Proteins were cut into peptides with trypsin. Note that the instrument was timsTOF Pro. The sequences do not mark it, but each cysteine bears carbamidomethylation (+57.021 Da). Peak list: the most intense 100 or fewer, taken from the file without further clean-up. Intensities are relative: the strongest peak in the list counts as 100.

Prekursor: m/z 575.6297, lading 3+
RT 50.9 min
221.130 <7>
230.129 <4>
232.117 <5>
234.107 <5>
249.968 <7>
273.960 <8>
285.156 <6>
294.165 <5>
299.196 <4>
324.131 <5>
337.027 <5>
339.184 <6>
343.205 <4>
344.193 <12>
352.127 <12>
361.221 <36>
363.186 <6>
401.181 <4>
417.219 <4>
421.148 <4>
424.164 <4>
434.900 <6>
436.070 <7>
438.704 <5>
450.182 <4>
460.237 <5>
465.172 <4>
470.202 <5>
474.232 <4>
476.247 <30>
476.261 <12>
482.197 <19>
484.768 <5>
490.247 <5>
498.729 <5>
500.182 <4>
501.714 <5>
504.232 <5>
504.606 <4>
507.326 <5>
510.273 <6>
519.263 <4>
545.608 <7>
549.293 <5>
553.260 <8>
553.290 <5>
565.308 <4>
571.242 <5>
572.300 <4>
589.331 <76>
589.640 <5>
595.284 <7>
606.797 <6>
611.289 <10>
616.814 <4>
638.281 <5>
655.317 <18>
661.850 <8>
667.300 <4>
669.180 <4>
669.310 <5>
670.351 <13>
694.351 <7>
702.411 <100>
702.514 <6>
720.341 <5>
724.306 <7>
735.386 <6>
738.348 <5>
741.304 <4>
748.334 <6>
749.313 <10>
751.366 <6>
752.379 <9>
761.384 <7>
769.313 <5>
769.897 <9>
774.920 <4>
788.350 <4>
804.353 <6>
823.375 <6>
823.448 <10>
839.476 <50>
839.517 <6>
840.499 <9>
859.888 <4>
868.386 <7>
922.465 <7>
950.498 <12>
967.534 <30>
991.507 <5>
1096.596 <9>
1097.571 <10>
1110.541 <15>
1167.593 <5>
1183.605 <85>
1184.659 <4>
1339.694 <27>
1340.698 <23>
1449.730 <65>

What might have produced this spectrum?
WAQGVSEQHIIDSVR 0.99

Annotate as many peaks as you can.
a2 (230.129); int. QGV (285.156); y3-H2O (343.205); y3-NH3 (344.193); y3 (361.221); y4 (476.247); int. SEQH (482.197); y5-NH3 (572.300); y5 (589.331); b6-H2O (611.289); b11-NH3 2+ (616.814); y12-NH3 2+ (661.850); y12 2+ (670.351); y6 (702.411); y14-NH3 2+ (761.384); y14 2+ (769.897); y7 (839.476); b8-H2O (868.386); y8-NH3 (950.498); y8 (967.534); y10 (1183.605); y12 (1339.694); y12 isotope (1340.698); y13-H2O (1449.730)